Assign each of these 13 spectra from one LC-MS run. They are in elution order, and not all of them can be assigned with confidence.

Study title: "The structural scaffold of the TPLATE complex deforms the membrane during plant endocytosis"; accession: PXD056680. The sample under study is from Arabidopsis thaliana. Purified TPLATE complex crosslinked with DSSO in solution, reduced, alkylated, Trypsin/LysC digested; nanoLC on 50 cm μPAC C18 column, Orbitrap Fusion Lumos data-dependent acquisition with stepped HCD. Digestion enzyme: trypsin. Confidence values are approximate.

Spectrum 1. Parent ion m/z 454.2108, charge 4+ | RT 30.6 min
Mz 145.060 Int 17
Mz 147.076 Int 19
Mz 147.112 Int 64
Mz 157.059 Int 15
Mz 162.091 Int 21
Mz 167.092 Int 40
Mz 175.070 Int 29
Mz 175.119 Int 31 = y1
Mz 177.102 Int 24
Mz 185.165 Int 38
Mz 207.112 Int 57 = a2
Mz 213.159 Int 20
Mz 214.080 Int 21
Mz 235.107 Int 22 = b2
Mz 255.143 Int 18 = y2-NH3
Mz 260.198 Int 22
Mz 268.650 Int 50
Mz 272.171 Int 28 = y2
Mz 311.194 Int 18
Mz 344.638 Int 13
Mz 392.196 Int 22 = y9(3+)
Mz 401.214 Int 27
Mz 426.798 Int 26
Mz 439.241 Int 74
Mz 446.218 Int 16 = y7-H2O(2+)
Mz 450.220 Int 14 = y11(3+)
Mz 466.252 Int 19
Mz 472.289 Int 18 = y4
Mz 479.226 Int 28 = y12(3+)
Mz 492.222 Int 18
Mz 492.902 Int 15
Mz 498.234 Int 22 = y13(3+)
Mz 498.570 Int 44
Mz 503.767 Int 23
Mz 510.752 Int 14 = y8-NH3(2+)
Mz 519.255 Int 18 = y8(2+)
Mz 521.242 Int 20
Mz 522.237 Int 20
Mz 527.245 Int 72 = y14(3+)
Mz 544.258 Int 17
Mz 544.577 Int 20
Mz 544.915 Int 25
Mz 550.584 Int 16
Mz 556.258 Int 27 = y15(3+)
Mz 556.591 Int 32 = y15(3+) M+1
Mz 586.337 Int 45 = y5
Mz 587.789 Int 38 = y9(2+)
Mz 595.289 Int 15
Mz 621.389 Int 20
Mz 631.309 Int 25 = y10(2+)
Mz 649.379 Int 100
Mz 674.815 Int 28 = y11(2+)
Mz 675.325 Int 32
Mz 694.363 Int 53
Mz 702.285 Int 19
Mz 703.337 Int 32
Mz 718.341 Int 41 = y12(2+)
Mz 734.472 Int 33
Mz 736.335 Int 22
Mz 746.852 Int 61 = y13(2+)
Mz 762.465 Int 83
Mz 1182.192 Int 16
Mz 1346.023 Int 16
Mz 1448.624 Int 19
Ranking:
1. FSSGSSSHQEH(cam)NSLPR (prob. 0.55)
2. FSSGSSSH(cam)QEHNSLPR (prob. 0.10)
3. FSSGSSSHQE(cam)HNSLPR (prob. 0.05)
Too few site-determining ions to place the modification firmly.

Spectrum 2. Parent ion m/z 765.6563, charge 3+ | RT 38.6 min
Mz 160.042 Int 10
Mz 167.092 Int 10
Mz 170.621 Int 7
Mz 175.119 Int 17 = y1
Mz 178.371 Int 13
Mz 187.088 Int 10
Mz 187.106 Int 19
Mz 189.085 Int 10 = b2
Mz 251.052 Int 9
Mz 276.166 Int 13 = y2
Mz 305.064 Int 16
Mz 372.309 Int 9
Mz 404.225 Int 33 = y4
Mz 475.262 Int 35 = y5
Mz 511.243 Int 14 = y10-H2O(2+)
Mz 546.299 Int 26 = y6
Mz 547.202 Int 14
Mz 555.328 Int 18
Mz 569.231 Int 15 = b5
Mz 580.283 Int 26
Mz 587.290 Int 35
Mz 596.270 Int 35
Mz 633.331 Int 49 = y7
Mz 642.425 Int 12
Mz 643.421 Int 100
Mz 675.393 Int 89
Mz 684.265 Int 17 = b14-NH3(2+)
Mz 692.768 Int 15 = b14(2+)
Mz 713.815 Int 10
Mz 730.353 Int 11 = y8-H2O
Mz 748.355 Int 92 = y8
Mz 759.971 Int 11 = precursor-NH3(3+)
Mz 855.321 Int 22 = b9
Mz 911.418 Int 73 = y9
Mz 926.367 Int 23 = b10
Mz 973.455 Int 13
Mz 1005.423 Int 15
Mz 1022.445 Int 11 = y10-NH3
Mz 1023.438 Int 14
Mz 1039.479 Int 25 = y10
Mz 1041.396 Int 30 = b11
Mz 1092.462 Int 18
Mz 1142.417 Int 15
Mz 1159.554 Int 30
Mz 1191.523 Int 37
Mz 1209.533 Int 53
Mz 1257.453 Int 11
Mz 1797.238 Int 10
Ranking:
1. STAH(cam)DGGGDADTNQYDSAAGATR (prob. 0.60)
2. STAHD(cam)GGGDADTNQYDSAAGATR (prob. 0.05)
Too few site-determining ions to place the modification firmly.

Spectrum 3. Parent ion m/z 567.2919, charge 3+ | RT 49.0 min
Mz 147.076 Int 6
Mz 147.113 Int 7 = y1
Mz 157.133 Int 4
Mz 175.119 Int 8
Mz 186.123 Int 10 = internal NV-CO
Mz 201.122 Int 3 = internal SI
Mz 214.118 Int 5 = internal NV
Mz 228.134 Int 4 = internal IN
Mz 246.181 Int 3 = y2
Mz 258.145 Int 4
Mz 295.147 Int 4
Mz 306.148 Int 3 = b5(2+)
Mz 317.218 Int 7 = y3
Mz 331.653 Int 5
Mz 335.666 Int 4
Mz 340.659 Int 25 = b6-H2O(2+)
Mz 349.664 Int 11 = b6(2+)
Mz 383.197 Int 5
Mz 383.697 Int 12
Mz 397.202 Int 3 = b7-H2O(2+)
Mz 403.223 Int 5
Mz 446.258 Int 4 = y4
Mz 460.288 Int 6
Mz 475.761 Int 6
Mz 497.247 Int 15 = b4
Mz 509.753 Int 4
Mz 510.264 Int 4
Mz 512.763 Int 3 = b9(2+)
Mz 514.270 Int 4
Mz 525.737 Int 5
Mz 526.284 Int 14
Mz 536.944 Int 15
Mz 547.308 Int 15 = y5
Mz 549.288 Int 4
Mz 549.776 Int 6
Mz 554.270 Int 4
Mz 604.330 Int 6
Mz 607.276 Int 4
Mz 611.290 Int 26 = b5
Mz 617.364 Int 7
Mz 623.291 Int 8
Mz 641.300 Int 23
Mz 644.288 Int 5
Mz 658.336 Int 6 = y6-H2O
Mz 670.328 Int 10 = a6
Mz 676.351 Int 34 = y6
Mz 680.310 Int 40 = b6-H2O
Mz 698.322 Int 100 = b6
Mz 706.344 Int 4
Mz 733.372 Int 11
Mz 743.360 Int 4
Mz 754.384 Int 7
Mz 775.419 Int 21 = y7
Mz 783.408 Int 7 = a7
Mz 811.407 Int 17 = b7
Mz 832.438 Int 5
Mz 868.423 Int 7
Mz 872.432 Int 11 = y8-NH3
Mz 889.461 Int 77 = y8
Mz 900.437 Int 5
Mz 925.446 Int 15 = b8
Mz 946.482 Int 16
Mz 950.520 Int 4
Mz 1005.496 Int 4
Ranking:
1. (cam)-RPADNSINVETEAVK (prob. 0.70)

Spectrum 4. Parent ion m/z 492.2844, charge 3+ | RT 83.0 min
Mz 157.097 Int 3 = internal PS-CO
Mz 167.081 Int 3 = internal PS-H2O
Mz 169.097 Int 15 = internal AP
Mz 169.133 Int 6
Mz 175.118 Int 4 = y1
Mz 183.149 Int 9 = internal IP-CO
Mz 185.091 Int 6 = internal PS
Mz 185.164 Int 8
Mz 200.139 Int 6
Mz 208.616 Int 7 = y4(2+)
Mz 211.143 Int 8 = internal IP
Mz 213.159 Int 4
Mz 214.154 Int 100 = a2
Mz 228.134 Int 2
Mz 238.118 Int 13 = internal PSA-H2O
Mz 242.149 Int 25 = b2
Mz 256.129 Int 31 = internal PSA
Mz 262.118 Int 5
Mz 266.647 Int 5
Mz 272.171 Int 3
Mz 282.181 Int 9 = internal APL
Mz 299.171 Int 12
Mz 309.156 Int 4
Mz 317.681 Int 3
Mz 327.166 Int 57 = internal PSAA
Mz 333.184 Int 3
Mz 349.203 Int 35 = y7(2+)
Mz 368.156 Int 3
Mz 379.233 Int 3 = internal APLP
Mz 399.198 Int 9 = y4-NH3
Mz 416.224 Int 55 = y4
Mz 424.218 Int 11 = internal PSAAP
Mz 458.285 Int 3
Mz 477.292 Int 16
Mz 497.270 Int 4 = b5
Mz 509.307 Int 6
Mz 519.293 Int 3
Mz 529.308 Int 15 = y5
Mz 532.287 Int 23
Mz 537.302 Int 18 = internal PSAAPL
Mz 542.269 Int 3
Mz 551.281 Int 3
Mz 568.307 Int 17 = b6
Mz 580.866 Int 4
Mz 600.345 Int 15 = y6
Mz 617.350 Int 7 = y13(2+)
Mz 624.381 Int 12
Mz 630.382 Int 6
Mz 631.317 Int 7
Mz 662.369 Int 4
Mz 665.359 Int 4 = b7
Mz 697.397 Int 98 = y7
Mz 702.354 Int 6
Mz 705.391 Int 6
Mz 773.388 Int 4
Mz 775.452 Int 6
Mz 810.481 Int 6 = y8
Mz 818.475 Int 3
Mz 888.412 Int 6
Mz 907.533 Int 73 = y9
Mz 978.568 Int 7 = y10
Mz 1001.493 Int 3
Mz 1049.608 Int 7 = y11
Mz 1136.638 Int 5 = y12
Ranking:
1. (cam)-AIPSAAPLPALPGSR (prob. 0.50)

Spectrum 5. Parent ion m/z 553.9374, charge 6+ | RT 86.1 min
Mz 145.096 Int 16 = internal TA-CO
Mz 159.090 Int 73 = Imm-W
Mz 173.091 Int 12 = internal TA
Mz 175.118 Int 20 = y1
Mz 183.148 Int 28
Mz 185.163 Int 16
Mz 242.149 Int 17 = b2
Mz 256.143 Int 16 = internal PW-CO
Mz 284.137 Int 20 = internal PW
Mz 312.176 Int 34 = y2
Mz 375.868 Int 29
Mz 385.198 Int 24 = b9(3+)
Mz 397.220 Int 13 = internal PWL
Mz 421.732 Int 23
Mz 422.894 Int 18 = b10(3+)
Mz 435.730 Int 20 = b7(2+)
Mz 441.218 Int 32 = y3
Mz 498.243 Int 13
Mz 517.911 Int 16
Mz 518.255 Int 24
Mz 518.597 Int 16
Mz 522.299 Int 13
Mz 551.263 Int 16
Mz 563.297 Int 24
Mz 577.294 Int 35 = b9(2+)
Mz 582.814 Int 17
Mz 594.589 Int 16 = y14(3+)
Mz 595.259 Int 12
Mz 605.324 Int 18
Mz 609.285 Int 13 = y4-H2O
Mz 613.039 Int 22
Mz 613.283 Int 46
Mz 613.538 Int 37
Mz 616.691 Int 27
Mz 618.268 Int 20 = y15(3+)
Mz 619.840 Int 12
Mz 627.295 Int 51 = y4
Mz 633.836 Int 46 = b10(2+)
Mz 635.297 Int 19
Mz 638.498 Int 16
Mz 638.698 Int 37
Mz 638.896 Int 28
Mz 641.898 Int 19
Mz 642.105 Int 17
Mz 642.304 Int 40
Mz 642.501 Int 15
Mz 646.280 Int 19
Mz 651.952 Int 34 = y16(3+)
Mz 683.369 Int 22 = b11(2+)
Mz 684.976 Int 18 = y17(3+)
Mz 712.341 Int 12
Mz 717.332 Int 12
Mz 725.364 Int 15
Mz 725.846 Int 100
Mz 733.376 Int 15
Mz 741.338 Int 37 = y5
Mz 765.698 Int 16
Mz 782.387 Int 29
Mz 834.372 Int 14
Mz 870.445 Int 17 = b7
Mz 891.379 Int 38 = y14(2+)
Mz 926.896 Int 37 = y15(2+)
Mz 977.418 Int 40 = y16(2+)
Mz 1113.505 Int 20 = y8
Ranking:
1. IQVHPTH(cam)PWLVTADDSDHVSVWNWEHR (prob. 0.35)
2. IQVH(cam)PTHPWLVTADDSDHVSVWNWEHR (prob. 0.35)
Too few site-determining ions to place the modification firmly.

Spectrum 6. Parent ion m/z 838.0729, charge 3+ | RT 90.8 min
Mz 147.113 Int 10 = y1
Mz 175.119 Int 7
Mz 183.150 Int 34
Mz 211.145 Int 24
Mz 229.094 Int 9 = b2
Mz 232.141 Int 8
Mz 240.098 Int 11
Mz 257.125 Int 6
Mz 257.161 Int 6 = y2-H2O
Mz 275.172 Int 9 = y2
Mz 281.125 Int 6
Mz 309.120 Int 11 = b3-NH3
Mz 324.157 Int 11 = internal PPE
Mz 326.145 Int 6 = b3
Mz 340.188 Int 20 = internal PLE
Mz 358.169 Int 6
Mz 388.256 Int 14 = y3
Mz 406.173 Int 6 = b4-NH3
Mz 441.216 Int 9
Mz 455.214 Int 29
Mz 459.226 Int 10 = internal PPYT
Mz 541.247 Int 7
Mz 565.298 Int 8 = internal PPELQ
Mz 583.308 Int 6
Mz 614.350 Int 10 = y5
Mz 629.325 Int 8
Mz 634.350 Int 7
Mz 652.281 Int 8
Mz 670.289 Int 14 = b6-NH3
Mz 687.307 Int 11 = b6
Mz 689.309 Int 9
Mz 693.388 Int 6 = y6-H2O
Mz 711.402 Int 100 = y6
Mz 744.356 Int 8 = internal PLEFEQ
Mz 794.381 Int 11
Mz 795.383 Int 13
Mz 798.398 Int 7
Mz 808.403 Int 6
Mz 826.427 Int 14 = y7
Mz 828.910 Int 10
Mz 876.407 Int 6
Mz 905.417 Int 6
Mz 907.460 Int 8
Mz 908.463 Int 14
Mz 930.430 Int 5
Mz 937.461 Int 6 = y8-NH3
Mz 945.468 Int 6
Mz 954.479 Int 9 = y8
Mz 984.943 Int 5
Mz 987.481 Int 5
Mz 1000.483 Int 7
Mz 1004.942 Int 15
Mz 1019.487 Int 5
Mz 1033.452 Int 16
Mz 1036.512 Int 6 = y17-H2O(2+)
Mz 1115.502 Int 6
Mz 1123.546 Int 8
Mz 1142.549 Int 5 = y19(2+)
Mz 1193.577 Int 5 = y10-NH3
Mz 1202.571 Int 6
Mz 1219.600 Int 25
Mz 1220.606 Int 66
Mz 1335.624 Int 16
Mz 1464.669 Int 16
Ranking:
1. (cam)-NGPPYTPLEFEQQQDPPELQK (prob. 0.70)

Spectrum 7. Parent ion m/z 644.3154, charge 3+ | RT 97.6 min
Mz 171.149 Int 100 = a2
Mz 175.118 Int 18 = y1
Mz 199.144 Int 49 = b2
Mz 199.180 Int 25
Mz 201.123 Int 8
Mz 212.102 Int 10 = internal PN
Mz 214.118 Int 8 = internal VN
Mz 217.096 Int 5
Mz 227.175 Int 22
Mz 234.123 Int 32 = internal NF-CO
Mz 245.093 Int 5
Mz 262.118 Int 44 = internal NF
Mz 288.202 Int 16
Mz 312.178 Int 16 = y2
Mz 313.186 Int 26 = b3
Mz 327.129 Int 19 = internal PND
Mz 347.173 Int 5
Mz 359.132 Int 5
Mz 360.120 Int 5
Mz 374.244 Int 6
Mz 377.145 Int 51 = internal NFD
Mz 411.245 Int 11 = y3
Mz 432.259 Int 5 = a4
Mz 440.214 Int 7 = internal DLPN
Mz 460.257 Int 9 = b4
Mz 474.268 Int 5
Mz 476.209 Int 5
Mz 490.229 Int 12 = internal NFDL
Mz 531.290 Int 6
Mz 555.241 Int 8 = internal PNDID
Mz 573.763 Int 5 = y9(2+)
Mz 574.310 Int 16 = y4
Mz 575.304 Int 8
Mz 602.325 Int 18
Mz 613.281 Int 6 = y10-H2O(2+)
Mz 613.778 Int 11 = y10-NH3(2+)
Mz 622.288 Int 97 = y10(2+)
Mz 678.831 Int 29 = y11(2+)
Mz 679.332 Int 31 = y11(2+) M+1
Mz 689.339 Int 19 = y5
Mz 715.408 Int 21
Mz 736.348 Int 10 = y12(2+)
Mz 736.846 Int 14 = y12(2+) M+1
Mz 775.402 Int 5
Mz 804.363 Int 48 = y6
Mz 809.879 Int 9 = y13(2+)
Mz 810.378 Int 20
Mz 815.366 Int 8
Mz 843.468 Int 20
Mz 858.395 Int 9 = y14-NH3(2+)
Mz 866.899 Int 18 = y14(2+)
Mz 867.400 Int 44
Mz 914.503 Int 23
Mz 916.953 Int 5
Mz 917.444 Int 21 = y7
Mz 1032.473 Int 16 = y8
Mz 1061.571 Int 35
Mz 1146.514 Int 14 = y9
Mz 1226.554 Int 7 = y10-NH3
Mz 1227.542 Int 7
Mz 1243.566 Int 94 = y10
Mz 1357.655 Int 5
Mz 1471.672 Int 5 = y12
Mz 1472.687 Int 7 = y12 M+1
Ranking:
1. VVNFDLPNDIDDYVHR (prob. 0.99)

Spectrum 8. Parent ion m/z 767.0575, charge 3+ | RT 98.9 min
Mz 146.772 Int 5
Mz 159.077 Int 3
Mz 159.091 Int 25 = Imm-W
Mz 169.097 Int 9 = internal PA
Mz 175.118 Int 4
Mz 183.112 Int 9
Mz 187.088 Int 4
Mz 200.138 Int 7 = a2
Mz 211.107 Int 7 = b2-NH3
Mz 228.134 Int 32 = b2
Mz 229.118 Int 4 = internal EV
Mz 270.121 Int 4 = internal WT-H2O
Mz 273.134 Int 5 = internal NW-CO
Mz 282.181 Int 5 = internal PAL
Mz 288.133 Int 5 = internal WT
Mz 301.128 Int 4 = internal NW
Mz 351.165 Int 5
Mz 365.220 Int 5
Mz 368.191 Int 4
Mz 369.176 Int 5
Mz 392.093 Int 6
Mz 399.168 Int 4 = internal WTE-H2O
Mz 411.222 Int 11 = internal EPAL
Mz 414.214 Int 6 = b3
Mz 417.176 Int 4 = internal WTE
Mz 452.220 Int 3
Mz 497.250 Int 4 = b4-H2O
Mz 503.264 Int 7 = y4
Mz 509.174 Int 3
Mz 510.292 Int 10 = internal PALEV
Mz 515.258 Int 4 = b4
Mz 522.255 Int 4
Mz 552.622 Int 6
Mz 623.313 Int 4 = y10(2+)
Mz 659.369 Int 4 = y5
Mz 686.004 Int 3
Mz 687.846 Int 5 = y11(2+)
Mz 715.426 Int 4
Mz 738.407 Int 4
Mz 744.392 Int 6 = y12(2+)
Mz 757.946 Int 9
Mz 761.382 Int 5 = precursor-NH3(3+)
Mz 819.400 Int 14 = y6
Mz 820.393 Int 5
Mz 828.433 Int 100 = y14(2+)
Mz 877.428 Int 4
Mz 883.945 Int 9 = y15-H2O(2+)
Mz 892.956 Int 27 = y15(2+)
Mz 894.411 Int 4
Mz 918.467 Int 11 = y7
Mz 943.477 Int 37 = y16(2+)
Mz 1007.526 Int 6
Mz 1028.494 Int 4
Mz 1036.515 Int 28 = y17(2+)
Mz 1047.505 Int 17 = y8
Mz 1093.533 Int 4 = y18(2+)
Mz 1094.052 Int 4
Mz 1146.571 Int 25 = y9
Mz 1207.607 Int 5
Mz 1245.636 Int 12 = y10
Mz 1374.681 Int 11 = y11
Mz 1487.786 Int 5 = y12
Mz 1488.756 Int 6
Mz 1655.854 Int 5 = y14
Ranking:
1. LNWTEPALEVVEVC(cam)RPC(cam)VK (prob. 0.99)

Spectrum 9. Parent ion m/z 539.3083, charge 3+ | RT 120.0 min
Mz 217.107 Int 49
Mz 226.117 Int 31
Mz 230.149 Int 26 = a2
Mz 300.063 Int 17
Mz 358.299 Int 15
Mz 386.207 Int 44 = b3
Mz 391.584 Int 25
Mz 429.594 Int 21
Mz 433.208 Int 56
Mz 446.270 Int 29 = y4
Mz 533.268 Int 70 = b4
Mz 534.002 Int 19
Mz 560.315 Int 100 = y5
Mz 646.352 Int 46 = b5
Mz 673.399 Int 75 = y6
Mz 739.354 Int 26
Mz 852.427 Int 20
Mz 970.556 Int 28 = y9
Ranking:
1. (cam)-SLQFLPSIINASLR (prob. 0.40)

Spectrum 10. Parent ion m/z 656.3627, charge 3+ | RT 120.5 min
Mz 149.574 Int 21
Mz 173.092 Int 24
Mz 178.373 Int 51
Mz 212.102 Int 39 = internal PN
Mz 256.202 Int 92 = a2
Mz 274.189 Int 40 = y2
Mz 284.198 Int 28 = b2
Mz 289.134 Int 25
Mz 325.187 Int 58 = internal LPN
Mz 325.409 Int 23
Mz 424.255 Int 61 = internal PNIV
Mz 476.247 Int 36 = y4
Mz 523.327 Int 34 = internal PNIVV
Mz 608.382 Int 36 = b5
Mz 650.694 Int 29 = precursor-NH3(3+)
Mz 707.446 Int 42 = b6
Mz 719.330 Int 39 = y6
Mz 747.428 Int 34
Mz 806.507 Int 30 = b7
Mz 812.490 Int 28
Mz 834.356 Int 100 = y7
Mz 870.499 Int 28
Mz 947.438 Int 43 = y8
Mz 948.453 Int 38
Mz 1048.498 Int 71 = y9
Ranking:
1. (cam)-ILPNIVVLTIDQDSDVR (prob. 0.70)

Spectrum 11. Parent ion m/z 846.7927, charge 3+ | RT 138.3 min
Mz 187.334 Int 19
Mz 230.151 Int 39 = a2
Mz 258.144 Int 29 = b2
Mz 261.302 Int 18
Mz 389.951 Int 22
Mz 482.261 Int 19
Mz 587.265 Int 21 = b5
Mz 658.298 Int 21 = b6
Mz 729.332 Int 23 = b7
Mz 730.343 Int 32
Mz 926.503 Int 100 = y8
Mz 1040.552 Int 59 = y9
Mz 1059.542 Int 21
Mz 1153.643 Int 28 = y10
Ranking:
1. (cam)-SLEEAAAPLVSFLLNPNAVQELR (prob. 0.35)

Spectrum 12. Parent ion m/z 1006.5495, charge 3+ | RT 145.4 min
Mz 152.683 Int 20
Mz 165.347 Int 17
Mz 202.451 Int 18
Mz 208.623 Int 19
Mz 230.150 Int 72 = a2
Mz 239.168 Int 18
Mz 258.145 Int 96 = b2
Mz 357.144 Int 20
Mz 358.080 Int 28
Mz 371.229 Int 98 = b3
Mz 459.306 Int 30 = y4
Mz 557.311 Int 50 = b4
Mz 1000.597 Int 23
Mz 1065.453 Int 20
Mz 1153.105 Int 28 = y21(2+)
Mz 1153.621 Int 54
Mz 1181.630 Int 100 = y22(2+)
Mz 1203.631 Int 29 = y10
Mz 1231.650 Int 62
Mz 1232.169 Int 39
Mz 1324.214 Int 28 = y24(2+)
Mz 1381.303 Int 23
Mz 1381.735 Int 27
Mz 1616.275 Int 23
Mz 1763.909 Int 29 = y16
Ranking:
1. (cam)-SLLWVGPALLFSTTTAVC(cam)LLGWDGKVR (prob. 0.35)

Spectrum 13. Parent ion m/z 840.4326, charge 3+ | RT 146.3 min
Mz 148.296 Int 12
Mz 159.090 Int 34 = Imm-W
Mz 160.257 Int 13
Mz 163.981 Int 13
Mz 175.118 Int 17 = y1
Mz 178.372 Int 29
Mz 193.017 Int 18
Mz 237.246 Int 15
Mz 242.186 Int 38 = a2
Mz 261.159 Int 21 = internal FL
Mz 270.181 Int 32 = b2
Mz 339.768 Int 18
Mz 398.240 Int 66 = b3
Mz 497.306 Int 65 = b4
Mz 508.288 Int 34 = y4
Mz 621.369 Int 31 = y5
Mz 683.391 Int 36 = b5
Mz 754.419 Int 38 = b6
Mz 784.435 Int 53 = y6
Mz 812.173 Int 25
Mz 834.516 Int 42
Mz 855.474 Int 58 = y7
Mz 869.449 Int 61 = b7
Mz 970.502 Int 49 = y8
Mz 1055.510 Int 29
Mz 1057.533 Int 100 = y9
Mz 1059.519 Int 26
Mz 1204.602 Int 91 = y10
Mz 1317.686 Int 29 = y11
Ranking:
1. (cam)-VLQVWADWFLFSDAYIYGLR (prob. 0.75)